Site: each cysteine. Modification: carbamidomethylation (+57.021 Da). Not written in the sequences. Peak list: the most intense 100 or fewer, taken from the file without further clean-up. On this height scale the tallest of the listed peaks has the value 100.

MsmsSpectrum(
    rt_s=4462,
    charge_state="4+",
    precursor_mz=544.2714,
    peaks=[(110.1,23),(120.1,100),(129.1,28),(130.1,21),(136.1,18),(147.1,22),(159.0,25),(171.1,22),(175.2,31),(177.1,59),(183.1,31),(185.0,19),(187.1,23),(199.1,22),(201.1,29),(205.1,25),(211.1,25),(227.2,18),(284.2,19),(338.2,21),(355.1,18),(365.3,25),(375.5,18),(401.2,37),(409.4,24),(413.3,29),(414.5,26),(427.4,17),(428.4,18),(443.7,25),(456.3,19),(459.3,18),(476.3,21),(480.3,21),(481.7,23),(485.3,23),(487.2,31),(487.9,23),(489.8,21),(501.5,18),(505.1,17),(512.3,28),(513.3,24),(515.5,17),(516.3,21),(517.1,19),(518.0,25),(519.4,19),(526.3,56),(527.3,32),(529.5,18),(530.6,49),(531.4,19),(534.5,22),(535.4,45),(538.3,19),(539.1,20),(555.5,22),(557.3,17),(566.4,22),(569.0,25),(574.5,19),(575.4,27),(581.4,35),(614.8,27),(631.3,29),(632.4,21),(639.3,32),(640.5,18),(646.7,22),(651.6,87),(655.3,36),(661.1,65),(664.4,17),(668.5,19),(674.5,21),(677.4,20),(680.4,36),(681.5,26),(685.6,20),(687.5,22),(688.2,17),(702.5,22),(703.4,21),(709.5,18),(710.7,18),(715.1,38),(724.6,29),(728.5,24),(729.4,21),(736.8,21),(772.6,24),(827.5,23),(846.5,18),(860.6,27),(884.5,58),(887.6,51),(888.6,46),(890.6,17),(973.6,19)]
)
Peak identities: y1 at 175.2; y3 at 401.2; y5 at 631.3; y6 at 702.5; y10 2+ at 651.6; b2 at 201.1; b3 at 338.2; b6 at 639.3; b12 2+ at 736.8; b13 2+ at 772.6; b15 2+ at 887.6; b2-H2O at 183.1; b9 2+ or y4 at 530.6; imm H at 110.1; imm F at 120.1; imm W at 159.0
Assignment: SLHDADSFWREQATEILR, firm
Mods: none
Molecular formula: C95H144N28O31
Theoretical neutral mass: 2173.0552 Da
Mass error: +0.6 ppm
Matched intensity: 23%
Cleavages seen: 8 of 17
Protein match: Acetyl-coenzyme A synthetase (TGME49_266640, A0A125YT21)
Residues: 89-106
Organism: Toxoplasma gondii
Precursor neutral mass: 2173.056 Da

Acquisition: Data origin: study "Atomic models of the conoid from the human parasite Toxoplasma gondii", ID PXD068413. The biological source of the sample is Toxoplasma gondii. Digested with trypsin. Spectrometer: Orbitrap Eclipse. The fragment scans are low resolution (about ±0.5 m/z).